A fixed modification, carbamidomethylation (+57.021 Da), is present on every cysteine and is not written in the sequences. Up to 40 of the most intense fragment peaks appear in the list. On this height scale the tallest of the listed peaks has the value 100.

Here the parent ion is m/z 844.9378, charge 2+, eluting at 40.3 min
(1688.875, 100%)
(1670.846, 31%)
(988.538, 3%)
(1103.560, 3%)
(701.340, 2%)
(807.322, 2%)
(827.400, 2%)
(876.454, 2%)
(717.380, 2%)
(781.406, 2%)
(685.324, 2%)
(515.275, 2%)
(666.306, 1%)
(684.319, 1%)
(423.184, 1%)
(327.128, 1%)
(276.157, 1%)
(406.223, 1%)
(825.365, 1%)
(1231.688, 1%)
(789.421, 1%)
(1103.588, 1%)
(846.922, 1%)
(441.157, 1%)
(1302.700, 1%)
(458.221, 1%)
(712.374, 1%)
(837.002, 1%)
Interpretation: QSEIKDLSAAELQEK (confidence 0.90)
Modified residues: none; Elemental formula: C71H121N19O28; Share of listed intensity explained: 68%; Cleavages seen: 5 of 14; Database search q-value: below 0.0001; Protein match: Large ribosomal subunit protein uL29 (rpmC, A5FMZ2); Order not shown by the fragments: Q1-I4, L7-A9, A10-Q13, E14-K15
Explained peaks: y2 +EK 276.16 | y6 717.38 | y9 +LSA 988.54 | y10 +D 1103.56 | b4 458.22 | b6 +KD 701.34 | b3-H2O 327.13 | b6-NH3 684.32 | prec 1688.88

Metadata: The sample analysed here came from Flavobacterium johnsoniae. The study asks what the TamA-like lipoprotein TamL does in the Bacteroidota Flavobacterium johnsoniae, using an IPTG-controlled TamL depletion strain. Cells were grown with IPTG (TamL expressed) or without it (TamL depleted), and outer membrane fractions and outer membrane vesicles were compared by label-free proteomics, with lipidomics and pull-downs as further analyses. Proteolysis was carried out with trypsin. The data come from timsTOF Pro.